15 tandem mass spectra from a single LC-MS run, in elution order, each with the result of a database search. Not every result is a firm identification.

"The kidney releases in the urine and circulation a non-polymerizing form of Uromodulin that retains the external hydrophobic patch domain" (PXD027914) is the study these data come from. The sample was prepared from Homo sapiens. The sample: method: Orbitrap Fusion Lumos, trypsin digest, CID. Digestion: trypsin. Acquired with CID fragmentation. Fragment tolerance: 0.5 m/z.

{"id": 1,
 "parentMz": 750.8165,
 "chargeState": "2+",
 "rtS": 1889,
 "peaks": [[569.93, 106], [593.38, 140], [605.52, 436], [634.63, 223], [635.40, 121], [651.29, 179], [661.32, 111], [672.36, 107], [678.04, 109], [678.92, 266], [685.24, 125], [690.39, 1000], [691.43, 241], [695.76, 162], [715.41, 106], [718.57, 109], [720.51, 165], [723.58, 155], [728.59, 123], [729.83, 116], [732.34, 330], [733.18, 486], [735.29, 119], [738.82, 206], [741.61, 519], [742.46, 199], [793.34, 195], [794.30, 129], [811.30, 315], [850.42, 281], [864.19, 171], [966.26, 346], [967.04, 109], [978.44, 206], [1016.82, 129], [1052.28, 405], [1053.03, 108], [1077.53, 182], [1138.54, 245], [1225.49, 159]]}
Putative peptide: GSFAC[Carbamidomethyl]QC[Carbamidomethyl]PPGYQ[Deamidated]K, probability 95%
Intensity explained: 48%
Bonds covered: 8 of 12
Protein match: EGF-containing fibulin-like extracellular matrix protein 1 (EFEMP1, Q12805)
Matched peaks: {"569.93": "y9++", "593.38": "y5", "605.52": "y10++", "651.29": "b6", "678.92": "y11++", "690.39": "y6", "691.43": "y6 M+1", "741.61": "p-H2O++", "793.34": "b7-H2O", "811.30": "b7", "850.42": "y7", "978.44": "y8", "1138.54": "y9", "1225.49": "b11"}

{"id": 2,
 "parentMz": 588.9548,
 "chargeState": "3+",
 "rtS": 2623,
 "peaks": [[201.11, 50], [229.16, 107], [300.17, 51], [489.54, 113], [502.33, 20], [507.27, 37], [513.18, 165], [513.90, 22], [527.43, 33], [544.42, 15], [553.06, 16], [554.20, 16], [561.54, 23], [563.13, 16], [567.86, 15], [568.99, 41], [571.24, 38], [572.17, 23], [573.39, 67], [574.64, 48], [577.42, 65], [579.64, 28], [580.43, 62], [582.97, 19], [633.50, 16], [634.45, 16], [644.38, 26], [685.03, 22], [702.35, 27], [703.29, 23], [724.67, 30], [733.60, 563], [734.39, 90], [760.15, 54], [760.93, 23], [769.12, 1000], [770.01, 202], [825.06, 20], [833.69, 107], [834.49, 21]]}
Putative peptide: VEAPTTLGDNTAANNVR plus a sodium ion in place of a proton (+21.982 Da), site not determined, probability 90%
Protein match: Vitelline membrane outer layer protein 1 homolog (VMO1, Q7Z5L0)
Matched peaks: {"201.11": "a2", "229.16": "b2", "300.17": "b3", "502.33": "y4", "527.43": "y10++", "573.39": "y5", "644.38": "y6", "685.03": "y13++", "733.60": "y14++", "769.12": "y15++", "833.69": "y16++"}

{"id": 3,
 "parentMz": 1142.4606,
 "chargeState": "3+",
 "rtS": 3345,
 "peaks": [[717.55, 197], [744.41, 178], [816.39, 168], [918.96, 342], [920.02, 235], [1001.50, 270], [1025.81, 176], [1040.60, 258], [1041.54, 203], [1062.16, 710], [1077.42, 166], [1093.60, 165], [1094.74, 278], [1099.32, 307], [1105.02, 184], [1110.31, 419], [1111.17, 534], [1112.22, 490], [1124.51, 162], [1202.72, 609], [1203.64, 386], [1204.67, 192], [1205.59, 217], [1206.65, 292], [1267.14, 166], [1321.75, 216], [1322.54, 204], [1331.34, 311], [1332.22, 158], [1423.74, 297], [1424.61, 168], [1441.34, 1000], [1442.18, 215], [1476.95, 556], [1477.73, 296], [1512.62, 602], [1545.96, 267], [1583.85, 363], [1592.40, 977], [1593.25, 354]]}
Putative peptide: IQC[Carbamidomethyl]AAGYEQSEHN[Deamidated]VC[Carbamidomethyl]QDIDEC[Carbamidomethyl]TAGTHN[Deamidated]C[Carbamidomethyl]R, probability 35%; alternatively IQC[Carbamidomethyl]AAGYEQ[Deamidated]SEHNVC[Carbamidomethyl]QDIDEC[Carbamidomethyl]TAGTHN[Deamidated]C[Carbamidomethyl]R, probability 25%; alternatively IQC[Carbamidomethyl]AAGYEQSEHNVC[Carbamidomethyl]Q[Deamidated]DIDEC[Carbamidomethyl]TAGTHN[Deamidated]C[Carbamidomethyl]R, probability 25%; alternatively IQC[Carbamidomethyl]AAGYEQ[Deamidated]SEHN[Deamidated]VC[Carbamidomethyl]QDIDEC[Carbamidomethyl]TAGTHNC[Carbamidomethyl]R, probability 5%
Protein match: EGF-containing fibulin-like extracellular matrix protein 1 (EFEMP1, Q12805)
Matched peaks under the best match: {"816.39": "y7", "1062.16": "y27+++", "1077.42": "y9", "1094.74": "y18++", "1105.02": "y28+++", "1110.31": "b19++", "1202.72": "y20++", "1206.65": "y10", "1267.14": "y21++", "1331.34": "y22++", "1441.34": "y24++", "1476.95": "y25++", "1512.62": "y26++", "1545.96": "b27++", "1592.40": "y27++"}

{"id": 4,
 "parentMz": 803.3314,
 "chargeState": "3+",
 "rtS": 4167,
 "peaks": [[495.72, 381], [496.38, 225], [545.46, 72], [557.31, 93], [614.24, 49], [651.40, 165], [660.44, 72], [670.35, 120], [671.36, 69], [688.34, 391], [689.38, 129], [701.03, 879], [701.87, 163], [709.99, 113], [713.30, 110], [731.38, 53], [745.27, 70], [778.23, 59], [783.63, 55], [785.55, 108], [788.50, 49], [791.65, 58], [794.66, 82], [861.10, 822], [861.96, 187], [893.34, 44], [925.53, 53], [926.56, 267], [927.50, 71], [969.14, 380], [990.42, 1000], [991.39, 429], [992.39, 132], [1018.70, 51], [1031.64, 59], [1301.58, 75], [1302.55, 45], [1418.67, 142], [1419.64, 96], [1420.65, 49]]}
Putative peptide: VSC[Carbamidomethyl]PIMPC[Carbamidomethyl]SN[Deamidated]ATVPDGEC[Carbamidomethyl]C[Carbamidomethyl]PR, probability 85%
Intensity explained: 74%
Bonds covered: 8 of 20
Protein match: Thrombospondin-1 (THBS1, P07996)
Matched peaks: {"495.72": "y8++", "545.46": "y9++", "557.31": "b5", "651.40": "b12-H2O++", "670.35": "b6-H2O", "671.36": "b6-H2O M+1", "688.34": "b6", "689.38": "b6 M+1", "701.03": "b13-H2O++", "709.99": "b13++", "778.23": "y6", "785.55": "b7", "861.10": "y15++", "893.34": "y7", "926.56": "y16++", "990.42": "y8", "991.39": "y8 M+1", "1031.64": "y18++", "1301.58": "b12-H2O", "1418.67": "b13", "1419.64": "b13 M+1"}

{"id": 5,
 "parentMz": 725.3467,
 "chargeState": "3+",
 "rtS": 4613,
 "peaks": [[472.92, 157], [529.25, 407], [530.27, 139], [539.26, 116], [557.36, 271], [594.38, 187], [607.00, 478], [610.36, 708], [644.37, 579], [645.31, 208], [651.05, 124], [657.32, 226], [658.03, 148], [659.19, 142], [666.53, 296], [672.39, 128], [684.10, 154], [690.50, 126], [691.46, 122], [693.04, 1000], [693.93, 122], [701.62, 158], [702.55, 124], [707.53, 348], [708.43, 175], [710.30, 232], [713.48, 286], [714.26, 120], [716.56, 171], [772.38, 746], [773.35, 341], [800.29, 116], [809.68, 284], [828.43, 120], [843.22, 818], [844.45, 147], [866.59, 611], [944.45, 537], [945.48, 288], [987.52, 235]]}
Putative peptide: EDAQIN[Deamidated]TTIGSVTAQDPDAAR, probability 95%
Intensity explained: 52%
Bonds covered: 10 of 20
Protein match: Cadherin-6 (CDH6, P55285)
Matched peaks: {"472.92": "y9++", "529.25": "y5", "530.27": "y5 M+1", "539.26": "b5-H2O", "594.38": "y12++", "607.00": "b12-H2O++", "644.37": "y6", "645.31": "y6 M+1", "651.05": "y13++", "657.32": "b13-H2O++", "666.53": "b13++", "672.39": "b6", "701.62": "y14++", "772.38": "y7", "809.68": "y16++", "843.22": "y8", "944.45": "y9", "945.48": "y9 M+1", "987.52": "b9"}

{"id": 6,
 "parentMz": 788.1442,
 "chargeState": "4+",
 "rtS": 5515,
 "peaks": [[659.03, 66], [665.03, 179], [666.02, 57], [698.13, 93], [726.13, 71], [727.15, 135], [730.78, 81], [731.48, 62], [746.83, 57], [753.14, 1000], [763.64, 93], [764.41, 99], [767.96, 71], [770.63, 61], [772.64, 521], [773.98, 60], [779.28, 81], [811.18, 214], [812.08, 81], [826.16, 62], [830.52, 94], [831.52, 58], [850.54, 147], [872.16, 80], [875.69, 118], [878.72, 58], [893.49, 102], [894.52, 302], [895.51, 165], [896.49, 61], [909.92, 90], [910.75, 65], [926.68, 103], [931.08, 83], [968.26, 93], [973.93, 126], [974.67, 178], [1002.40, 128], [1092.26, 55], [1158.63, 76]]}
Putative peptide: VMELEKEIANATAKPEDRN[Deamidated]DPM[Oxidation]LLYNK, probability 30%; alternatively VMELEKEIANATAKPEDRNDPM[Oxidation]LLYN[Deamidated]K, probability 30%; alternatively VMELEKEIAN[Deamidated]ATAKPEDRNDPM[Oxidation]LLYNK, probability 20%
Protein match: Neprilysin (MME, P08473)
Matched peaks under the best match: {"753.14": "b20+++", "875.69": "y14++", "894.52": "y7", "895.51": "y7 M+1", "926.68": "b17-H2O++", "931.08": "y24+++", "973.93": "y25+++"}

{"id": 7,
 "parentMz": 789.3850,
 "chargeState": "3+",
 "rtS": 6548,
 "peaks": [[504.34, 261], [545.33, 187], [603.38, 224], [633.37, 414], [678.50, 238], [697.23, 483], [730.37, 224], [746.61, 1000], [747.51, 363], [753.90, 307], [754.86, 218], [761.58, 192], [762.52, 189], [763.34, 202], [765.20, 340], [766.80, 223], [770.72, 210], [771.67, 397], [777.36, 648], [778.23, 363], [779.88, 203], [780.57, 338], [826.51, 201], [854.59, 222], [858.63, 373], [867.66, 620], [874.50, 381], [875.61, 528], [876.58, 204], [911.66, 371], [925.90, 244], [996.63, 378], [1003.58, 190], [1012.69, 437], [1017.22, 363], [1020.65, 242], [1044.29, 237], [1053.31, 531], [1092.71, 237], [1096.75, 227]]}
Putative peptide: AALAAFNAQNN[Deamidated]GSNFQLEEISR, probability 50%; alternatively AALAAFNAQN[Deamidated]NGSNFQLEEISR, probability 20%; alternatively AALAAFNAQNNGSN[Deamidated]FQLEEISR, probability 10%
Protein match: Alpha-2-HS-glycoprotein (AHSG, P02765)
Matched peaks under the best match: {"504.34": "y4", "545.33": "b6", "633.37": "y5", "730.37": "b8", "854.59": "y15++", "858.63": "b17-H2O++ or b9", "867.66": "b17++", "874.50": "y7", "911.66": "y16++", "996.63": "b19++", "1003.58": "y8-H2O", "1020.65": "y18++", "1044.29": "b20-H2O++", "1053.31": "b20++", "1096.75": "b21++"}

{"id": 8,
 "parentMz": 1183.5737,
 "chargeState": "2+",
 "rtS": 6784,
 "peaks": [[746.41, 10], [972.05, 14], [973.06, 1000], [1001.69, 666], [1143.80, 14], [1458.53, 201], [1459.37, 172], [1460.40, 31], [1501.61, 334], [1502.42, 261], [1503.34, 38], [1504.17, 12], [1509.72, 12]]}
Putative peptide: AALAAFNAQNN[Deamidated]GSNFQLEEISR, probability 30%; alternatively AALAAFNAQNNGSN[Deamidated]FQLEEISR, probability 10%; alternatively AALAAFNAQNNGSNFQ[Deamidated]LEEISR, probability 5%
Matched peaks under the best match: {"746.41": "y6"}

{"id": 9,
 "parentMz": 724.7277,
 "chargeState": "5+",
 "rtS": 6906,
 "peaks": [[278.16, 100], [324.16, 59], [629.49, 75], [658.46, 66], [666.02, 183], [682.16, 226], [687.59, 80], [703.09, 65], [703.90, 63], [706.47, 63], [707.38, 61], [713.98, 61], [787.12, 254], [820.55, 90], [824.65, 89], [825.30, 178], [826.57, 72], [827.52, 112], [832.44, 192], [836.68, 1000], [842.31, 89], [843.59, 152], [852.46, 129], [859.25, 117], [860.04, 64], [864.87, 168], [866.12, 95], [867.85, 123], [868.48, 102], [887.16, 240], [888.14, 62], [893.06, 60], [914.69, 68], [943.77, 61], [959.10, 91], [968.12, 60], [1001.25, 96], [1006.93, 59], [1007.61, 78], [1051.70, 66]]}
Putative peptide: WHC[Carbamidomethyl]QC[Carbamidomethyl]KQDFN[Deamidated]ITDISLLEHRLEC[Carbamidomethyl]GANDMK, probability 40%; alternatively WHC[Carbamidomethyl]QC[Carbamidomethyl]KQ[Deamidated]DFNITDISLLEHRLEC[Carbamidomethyl]GANDMK, probability 20%; alternatively WHC[Carbamidomethyl]Q[Deamidated]C[Carbamidomethyl]KQDFNITDISLLEHRLEC[Carbamidomethyl]GANDMK, probability 20%; alternatively WHC[Carbamidomethyl]QC[Carbamidomethyl]KQDFNITDISLLEHRLEC[Carbamidomethyl]GAN[Deamidated]DMK, probability 5%
Matched peaks under the best match: {"278.16": "y2", "324.16": "b2", "629.49": "y16+++", "666.02": "y11++", "787.12": "y13++", "826.57": "y21+++", "843.59": "y14++", "864.87": "y22+++", "867.85": "b13++", "887.16": "y15++", "943.77": "y16++", "959.10": "b15-H2O++", "968.12": "b15++", "1001.25": "y17++", "1051.70": "y18++"}

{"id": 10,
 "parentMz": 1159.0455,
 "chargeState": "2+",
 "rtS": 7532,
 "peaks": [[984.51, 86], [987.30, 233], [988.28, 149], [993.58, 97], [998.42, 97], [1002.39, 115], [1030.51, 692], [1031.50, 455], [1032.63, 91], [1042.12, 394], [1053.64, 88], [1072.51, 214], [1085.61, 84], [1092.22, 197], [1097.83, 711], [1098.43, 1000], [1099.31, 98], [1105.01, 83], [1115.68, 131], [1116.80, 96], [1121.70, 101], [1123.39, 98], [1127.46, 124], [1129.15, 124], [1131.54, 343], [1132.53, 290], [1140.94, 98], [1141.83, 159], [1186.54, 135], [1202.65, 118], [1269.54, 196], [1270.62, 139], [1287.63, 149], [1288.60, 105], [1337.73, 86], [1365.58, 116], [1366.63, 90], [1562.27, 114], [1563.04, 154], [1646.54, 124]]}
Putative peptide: FALLMTN[Deamidated]C[Carbamidomethyl]YATPSSN[Deamidated]ATDPLK, probability 75%
Matched peaks: {"993.58": "y18++", "1030.51": "y10", "1031.50": "y10 M+1", "1085.61": "y20++", "1098.43": "b9-NH3", "1099.31": "b9-NH3 M+1", "1131.54": "y11", "1132.53": "y11 M+1", "1186.54": "b10", "1202.65": "y12", "1269.54": "b11-H2O", "1270.62": "b11-H2O M+1", "1287.63": "b11", "1288.60": "b11 M+1", "1365.58": "y13"}

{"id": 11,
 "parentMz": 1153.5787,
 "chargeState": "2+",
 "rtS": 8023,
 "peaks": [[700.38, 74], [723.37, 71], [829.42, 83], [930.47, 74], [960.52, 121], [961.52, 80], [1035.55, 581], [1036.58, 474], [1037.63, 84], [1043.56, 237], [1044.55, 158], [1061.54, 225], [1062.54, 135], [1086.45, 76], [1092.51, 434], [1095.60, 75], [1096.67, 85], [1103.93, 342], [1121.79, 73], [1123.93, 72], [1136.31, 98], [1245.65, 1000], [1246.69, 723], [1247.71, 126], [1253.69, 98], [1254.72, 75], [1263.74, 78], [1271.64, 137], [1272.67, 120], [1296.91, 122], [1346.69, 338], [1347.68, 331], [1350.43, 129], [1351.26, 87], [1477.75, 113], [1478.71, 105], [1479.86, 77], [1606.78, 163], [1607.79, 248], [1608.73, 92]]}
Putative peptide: ITN[Deamidated]ISAVEMTPLPTC[Carbamidomethyl]LQFNR, probability 80%
Matched peaks: {"700.38": "b7", "829.42": "b8", "960.52": "b9", "961.52": "b9 M+1", "1035.55": "y8", "1036.58": "y8 M+1", "1043.56": "b10-H2O", "1061.54": "b10", "1062.54": "b10 M+1", "1245.65": "y10", "1246.69": "y10 M+1", "1253.69": "b12-H2O", "1271.64": "b12", "1272.67": "b12 M+1", "1346.69": "y11", "1347.68": "y11 M+1", "1477.75": "y12", "1478.71": "y12 M+1", "1606.78": "y13"}

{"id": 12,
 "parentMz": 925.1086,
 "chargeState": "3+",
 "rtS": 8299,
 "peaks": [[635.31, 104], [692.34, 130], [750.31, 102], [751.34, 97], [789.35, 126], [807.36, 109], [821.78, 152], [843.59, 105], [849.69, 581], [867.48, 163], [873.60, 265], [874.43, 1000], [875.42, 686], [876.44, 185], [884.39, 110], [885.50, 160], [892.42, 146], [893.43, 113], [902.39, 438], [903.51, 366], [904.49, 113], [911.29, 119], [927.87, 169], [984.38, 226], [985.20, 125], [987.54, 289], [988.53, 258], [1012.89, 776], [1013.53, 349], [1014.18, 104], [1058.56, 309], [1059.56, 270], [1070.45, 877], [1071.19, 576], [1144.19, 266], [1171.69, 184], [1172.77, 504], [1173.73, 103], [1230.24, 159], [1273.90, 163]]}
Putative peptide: NISDGFDGIPDN[Deamidated]VDAALALPAHSYSGR, probability 75%
Matched peaks: {"789.35": "b8-NH3", "849.69": "y25+++ or b17-H2O++", "874.43": "y8", "875.42": "y8 M+1", "902.39": "b9-NH3", "927.87": "y18++", "984.38": "y19++", "987.54": "y9", "1012.89": "y20++", "1058.56": "y10", "1070.45": "y21++", "1144.19": "y22++", "1171.69": "y11", "1172.77": "y23++", "1230.24": "y24++", "1273.90": "y25++"}

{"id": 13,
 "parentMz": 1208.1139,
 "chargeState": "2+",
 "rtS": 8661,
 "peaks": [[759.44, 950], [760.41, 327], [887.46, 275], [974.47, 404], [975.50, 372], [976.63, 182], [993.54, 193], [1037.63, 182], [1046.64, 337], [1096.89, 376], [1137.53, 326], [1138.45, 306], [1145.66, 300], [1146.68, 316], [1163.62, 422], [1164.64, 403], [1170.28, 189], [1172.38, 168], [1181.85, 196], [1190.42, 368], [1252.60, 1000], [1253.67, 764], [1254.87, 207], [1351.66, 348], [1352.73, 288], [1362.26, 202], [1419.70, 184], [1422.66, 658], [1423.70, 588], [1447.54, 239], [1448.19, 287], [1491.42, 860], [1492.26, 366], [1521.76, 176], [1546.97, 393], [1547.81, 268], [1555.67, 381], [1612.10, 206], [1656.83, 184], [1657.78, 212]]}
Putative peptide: GFLALYQTVAVN[Deamidated]YSQPISEASR, probability 85%
Intensity explained: 54%
Bonds covered: 8 of 21
Protein match: Complement C1r subcomponent-like protein (C1RL, Q9NZP8)
Matched peaks: {"759.44": "y7", "760.41": "y7 M+1", "887.46": "y8", "974.47": "y9", "993.54": "b9", "1046.64": "b10-H2O", "1137.53": "y10", "1145.66": "b11-H2O", "1163.62": "b11", "1252.60": "y11", "1253.67": "y11 M+1", "1351.66": "y12", "1352.73": "y12 M+1", "1422.66": "y13", "1423.70": "y13 M+1", "1521.76": "y14", "1656.83": "b15", "1657.78": "b15 M+1"}

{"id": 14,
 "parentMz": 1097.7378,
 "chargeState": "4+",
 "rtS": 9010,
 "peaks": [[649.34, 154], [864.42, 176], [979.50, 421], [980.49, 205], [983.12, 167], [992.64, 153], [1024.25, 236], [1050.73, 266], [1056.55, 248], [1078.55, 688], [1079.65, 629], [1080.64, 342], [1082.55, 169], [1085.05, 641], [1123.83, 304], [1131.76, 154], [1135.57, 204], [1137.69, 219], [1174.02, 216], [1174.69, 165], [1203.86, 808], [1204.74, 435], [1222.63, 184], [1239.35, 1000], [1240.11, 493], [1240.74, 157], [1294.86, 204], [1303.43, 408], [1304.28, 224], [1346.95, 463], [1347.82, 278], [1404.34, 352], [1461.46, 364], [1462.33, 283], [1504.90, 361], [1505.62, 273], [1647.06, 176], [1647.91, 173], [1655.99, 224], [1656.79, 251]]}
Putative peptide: RYN[Deamidated]LTSQDVGSGTSNNSQAC[Carbamidomethyl]AQFLEQ[Deamidated]YFHDSDLAQFMR, probability 25%; alternatively RYN[Deamidated]LTSQDVGSGTSNNSQAC[Carbamidomethyl]AQ[Deamidated]FLEQYFHDSDLAQFMR, probability 20%; alternatively RYN[Deamidated]LTSQDVGSGTSNN[Deamidated]SQAC[Carbamidomethyl]AQFLEQYFHDSDLAQFMR, probability 10%; alternatively RYN[Deamidated]LTSQDVGSGTSNNSQAC[Carbamidomethyl]AQFLEQYFHDSDLAQ[Deamidated]FMR, probability 5%
Matched peaks under the best match: {"649.34": "b5", "864.42": "b7", "979.50": "b8", "980.49": "b8 M+1", "1056.55": "y27+++", "1078.55": "b9", "1082.55": "y9", "1135.57": "b10", "1203.86": "y19++", "1222.63": "b11", "1239.35": "y20++", "1303.43": "y21++", "1346.95": "y22++", "1404.34": "y23++", "1461.46": "y24++", "1504.90": "y25++", "1647.06": "y29-H2O++ or y29-NH3++", "1655.99": "y29++"}

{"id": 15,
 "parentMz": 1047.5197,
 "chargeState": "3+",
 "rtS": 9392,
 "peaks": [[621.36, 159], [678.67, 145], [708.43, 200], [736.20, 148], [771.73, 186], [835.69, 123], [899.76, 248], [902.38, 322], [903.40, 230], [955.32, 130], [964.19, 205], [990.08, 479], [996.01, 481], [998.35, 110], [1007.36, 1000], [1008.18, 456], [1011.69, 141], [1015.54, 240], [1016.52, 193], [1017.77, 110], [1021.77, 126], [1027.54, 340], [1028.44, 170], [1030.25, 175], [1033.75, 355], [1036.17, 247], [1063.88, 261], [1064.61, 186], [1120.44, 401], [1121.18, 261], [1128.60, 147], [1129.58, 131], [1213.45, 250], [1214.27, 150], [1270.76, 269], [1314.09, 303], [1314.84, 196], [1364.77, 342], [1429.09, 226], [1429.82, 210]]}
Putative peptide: [Carbamyl]-LQETSNWLLSQQQADGSFQDLSPVIHR, probability 80%
Matched peaks: {"621.36": "y5", "678.67": "y12++", "708.43": "y6", "736.20": "y13++", "771.73": "y14++", "835.69": "y15++", "899.76": "y16++", "902.38": "b7", "903.40": "b7 M+1", "1007.36": "y18++", "1015.54": "b8", "1016.52": "b8 M+1", "1030.25": "b18-H2O++", "1063.88": "y19++", "1064.61": "y9", "1120.44": "y20++", "1128.60": "b9", "1129.58": "b9 M+1", "1213.45": "y21++", "1314.09": "y23++", "1429.09": "y25++"}